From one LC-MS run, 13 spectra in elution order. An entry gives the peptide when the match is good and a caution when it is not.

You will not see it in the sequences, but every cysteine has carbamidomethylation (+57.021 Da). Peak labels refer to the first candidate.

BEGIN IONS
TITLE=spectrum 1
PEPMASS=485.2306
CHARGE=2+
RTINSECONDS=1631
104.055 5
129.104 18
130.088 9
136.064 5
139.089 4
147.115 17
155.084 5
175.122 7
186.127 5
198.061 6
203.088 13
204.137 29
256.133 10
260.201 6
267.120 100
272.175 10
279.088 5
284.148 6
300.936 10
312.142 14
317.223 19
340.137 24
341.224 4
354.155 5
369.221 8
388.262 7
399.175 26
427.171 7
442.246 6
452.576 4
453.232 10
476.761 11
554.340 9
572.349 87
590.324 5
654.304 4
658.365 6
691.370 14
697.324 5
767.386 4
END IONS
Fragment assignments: 147.115 = y1; 260.201 = y2; 590.324 = y5; 691.370 = y6; 279.088 = b2; 129.104 = y1-18; 130.088 = y1-17; 453.232 = parent-64^2; 104.055 = immonium M
Call: M[+15.9949]MTSNEIK
Conf.: toss-up, 50%
Runners-up: MM[+15.9949]TSNEIK (toss-up, 40%)
The site of the modification is ambiguous.
Source protein: 3-hydroxyacyl-[acyl-carrier-protein] dehydratase FabZ (fabZ, A0A1D2K5T4)
Location: 1-8
Neutral mass: 968.447 Da

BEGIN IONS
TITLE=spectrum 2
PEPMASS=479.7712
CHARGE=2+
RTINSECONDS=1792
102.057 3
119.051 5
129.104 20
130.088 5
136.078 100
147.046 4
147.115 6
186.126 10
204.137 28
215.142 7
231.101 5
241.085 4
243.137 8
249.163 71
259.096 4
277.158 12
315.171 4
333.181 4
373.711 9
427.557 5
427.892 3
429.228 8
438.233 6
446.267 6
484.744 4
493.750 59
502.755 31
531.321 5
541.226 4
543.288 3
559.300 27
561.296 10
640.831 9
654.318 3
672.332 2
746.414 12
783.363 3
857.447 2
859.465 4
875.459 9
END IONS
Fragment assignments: 147.115 = y1; 531.321 = y5; 859.465 = y9; 130.088 = y1-17; 129.104 = a2; 186.126 = a3
Call: VGGVDPSVTK
Conf.: very likely, 90%
Molecular formula: C41H71N11O15
Source protein: Dihydroxy-acid dehydratase (ilvD, A0A1D2L842)
Location: 393-402
Neutral mass: 957.528 Da

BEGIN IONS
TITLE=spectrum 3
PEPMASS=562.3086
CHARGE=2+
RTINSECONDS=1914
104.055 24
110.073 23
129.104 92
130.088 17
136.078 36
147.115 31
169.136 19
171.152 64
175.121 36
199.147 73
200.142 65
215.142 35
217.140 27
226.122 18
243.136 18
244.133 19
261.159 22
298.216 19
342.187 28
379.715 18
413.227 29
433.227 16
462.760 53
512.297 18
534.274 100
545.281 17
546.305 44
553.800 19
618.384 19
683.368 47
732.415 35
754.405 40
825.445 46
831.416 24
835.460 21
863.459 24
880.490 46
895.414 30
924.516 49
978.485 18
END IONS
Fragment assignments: 147.115 = y1; 261.159 = y2; 732.415 = b6; 863.459 = b7; 130.088 = y1-17; 244.133 = y2-17; 104.055 = immonium M; 136.078 = immonium Y
Call: RLVEAYMNK
Conf.: very likely, 90%
Molecular formula: C49H82N14O14S
Source protein: Putative transcriptional regulator (BTBSAS_20008, A0A1D2KS64)
Location: 107-115
Neutral mass: 1122.603 Da

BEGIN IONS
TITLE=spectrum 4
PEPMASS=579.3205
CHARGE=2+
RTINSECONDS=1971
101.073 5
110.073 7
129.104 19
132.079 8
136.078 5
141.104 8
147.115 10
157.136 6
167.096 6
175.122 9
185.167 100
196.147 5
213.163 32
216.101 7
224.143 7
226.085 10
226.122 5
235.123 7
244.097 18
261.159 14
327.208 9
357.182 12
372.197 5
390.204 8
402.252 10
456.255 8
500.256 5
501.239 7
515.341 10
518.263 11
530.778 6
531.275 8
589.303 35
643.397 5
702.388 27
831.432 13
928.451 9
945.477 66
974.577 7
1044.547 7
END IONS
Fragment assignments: 147.115 = y1; 261.159 = y2; 390.204 = y3; 518.263 = y4; 589.303 = y5; 702.388 = y6; 831.432 = y7; 945.477 = y8; 1044.547 = y9; 213.163 = b2; 327.208 = b3; 456.255 = b4; 129.104 = y1-18; 372.197 = y3-18; 500.256 = y4-18; 501.239 = y4-17; 928.451 = y8-17; 185.167 = a2; 216.101 = int(NE-28); 226.085 = int(NE-18); 244.097 = int(NE); 357.182 = int(NEL); 101.073 = immonium Q
Call: LVNELAQENK
Conf.: near certain, 99%
Molecular formula: C49H84N14O18
Source protein: UTP--glucose-1-phosphate uridylyltransferase (galU, A0A1D2LPG8)
Location: 281-290
Neutral mass: 1156.626 Da

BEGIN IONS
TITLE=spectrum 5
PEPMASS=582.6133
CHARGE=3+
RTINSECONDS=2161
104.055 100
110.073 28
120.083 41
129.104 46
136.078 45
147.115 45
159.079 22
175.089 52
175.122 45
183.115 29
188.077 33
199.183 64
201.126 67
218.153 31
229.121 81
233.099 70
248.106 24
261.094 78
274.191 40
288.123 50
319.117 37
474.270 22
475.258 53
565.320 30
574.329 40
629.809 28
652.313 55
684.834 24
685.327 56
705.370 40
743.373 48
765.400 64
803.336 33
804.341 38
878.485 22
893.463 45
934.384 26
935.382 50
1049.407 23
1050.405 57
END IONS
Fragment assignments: 175.122 = y1; 474.270 = y4; 893.463 = y8; 629.809 = y12^2; 743.373 = y14^2; 261.094 = b2; 684.834 = y13-18^2; 685.327 = y13-17^2; 233.099 = a2; 104.055 = immonium M; 110.073 = immonium H; 120.083 = immonium F
Call: MEVQNGGHGTNFGIER
Conf.: very likely, 90%
Molecular formula: C72H112N24O25S
Source protein: DUF2479 domain-containing protein (CNY62_01455, A0A1D2L706)
Location: 274-289
Neutral mass: 1744.818 Da

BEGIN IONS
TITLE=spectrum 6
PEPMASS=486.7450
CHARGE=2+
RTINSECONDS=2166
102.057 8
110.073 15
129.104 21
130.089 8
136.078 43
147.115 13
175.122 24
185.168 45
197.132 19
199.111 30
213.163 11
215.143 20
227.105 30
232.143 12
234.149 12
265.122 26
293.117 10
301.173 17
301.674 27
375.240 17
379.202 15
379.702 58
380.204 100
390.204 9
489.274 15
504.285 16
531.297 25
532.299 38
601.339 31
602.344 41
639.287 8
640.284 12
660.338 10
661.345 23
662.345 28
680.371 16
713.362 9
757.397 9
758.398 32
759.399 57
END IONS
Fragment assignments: 147.115 = y1; 234.149 = y2; 680.371 = y6; 293.117 = b2; 130.089 = y1-17; 662.345 = y6-18; 265.122 = a2; 136.078 = immonium Y
Call: YEFVAESK
Conf.: very likely, 90%
Molecular formula: C45H65N9O15
Source protein: PepSY domain-containing protein (BTBSAS_100026, A0A1D2L745)
Location: 92-99
Neutral mass: 971.475 Da

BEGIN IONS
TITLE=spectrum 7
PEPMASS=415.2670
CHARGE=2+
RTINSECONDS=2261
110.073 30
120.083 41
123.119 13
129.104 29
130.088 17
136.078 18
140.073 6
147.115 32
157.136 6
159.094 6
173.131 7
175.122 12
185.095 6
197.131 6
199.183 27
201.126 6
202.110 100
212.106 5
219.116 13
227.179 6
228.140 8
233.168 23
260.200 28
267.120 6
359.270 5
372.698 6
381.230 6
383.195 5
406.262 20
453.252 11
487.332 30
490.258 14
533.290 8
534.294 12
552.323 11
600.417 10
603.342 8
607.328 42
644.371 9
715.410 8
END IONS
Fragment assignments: 147.115 = y1; 260.200 = y2; 359.270 = y3; 487.332 = y5; 600.417 = y6; 129.104 = y1-18; 130.088 = y1-17; 212.106 = b2-18; 383.195 = b4-17; 453.252 = b5-18; 552.323 = b6-18; 406.262 = parent-18^2; 228.140 = int(GAV)
Call: QTIGAVLK
Conf.: near certain, 99%
Molecular formula: C37H68N10O11
Source protein: MFS transporter (BTBSAS_10181, A0A1D2LE94)
Location: 202-209
Neutral mass: 828.519 Da

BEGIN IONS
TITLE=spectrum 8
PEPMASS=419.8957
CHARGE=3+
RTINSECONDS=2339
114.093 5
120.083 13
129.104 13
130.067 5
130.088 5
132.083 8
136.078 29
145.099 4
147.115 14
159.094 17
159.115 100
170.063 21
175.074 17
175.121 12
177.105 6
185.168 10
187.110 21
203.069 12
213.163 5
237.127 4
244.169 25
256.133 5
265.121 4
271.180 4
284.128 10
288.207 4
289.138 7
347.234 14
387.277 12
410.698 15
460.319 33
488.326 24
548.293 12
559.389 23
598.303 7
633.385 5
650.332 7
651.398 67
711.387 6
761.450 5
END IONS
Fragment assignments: 147.115 = y1; 598.303 = y5; 711.387 = y6; 130.088 = y1-17; 120.083 = immonium F
Call: IGFTQLAEHNK
Conf.: very likely, 90%
Molecular formula: C56H88N16O17
Source protein: Glyoxalase/bleomycin resistance/extradiol dioxygenase family protein (CNY62_04665, A0A1D2LUW3)
Location: 26-36
Neutral mass: 1256.665 Da

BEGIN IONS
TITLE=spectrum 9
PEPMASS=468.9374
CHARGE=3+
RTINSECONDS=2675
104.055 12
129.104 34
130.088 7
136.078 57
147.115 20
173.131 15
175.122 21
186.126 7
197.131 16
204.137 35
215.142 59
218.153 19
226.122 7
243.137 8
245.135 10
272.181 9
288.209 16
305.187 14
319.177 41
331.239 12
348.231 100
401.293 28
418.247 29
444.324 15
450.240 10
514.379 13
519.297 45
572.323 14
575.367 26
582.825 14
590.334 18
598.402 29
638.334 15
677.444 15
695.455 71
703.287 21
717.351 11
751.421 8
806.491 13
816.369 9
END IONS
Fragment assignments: 147.115 = y1; 218.153 = y2; 331.239 = y3; 444.324 = y4; 575.367 = y5; 717.351 = b7; 129.104 = y1-18; 130.088 = y1-17; 104.055 = immonium M
Call: LDKDTSGIMLIAK
Conf.: very likely, 90%
Molecular formula: C61H109N15O20S
Neutral mass: 1403.790 Da

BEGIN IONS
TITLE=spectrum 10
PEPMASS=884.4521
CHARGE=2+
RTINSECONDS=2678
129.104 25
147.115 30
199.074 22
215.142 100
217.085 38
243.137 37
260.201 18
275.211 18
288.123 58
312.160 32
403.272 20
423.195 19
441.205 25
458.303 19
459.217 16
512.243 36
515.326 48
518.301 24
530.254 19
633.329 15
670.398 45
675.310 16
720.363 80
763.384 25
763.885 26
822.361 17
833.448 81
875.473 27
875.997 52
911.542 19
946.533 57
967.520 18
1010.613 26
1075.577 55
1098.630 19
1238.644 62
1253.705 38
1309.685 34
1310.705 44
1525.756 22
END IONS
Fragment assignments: 147.115 = y1; 275.211 = y2; 403.272 = y3; 518.301 = y4; 633.329 = y5; 720.363 = y6; 833.448 = y7; 946.533 = y8; 1075.577 = y9; 1238.644 = y10; 1309.685 = y11; 1525.756 = y13; 763.384 = y13^2; 243.137 = b2; 459.217 = b4; 530.254 = b5; 822.361 = b7; 129.104 = y1-18; 312.160 = b3-18; 441.205 = b4-18; 512.243 = b5-18; 675.310 = b6-18; 215.142 = a2; 199.074 = int(SE-18); 217.085 = int(SE); 288.123 = int(SEA); 763.885 = y13^2 M+1
Call: EISEAYEILSDDQKK
Conf.: near certain, 99%
Molecular formula: C76H122N18O30
Source protein: Chaperone protein DnaJ (dnaJ, A0A1D2LEQ7)
Location: 48-62
Neutral mass: 1766.890 Da

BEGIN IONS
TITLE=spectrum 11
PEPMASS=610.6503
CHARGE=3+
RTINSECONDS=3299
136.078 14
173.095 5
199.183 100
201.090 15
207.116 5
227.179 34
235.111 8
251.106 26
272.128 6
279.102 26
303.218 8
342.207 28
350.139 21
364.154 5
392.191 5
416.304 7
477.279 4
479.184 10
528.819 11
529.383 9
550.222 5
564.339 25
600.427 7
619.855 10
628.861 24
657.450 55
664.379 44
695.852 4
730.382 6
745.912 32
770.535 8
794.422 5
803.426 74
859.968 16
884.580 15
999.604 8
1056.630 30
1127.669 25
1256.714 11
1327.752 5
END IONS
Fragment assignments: 730.382 = y7
Call: DDKNIAAQMLSDINGPK
Conf.: toss-up, 60%
Neutral mass: 1828.929 Da

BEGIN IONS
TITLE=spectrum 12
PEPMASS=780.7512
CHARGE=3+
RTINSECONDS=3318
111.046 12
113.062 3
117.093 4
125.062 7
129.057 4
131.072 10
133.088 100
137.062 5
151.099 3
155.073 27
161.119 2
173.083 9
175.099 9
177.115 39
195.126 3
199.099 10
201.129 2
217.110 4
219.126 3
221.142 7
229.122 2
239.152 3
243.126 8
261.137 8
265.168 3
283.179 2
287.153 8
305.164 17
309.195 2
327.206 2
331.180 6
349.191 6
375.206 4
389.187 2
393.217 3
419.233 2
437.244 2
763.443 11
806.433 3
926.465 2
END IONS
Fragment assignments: 926.465 = y8; 806.433 = y14^2; 229.122 = b2
Call: VENTTAIPYQLALGDLHEEVK
Conf.: toss-up, 60%
Neutral mass: 2339.232 Da

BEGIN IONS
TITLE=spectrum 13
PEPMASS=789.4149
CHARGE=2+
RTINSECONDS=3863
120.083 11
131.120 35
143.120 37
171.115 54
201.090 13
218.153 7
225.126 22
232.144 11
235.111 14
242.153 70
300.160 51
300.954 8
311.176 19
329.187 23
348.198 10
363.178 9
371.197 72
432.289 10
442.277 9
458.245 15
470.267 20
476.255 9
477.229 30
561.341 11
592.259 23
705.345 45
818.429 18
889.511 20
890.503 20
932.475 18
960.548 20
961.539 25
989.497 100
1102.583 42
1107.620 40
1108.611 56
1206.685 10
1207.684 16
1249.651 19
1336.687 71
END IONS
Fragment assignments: 232.144 = y2; 477.229 = y4; 592.259 = y5; 705.345 = y6; 818.429 = y7; 932.475 = y8; 989.497 = y9; 1102.583 = y10; 1249.651 = y11; 1336.687 = y12; 242.153 = b2; 329.187 = b3; 476.255 = b4; 225.126 = b2-17; 311.176 = b3-18; 458.245 = b4-18; 235.111 = int(SF); 348.198 = int(SFL); 120.083 = immonium F
Call: LQSFLGNILDNMGR
Conf.: very likely, 90%
Molecular formula: C68H112N20O21S
Source protein: Putative transcriptional regulator (NifA/NtrC family), LevR (BTBSAS_40058, A0A1D2KTN0)
Location: 739-752
Neutral mass: 1576.815 Da
Further peaks fit a co-eluting peptide: AVEAVFASIQETLAK, charge 2, m/z 788.94; its peaks: 171.115 = b2; 218.153 = y2; 300.160 = b3; 371.197 = b4; 432.289 = y4; 470.267 = b5; 889.511 = y8; 960.548 = y9; 1107.620 = y10; 1206.685 = y11

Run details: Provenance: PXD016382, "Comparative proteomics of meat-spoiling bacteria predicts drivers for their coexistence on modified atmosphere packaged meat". Conditions of this sample: material: bacterial cells; medium: meat simulation medium; time: exponential growth phase. The protease used was trypsin. The spectra come from Q Exactive HF-X, and fragmentation was by HCD.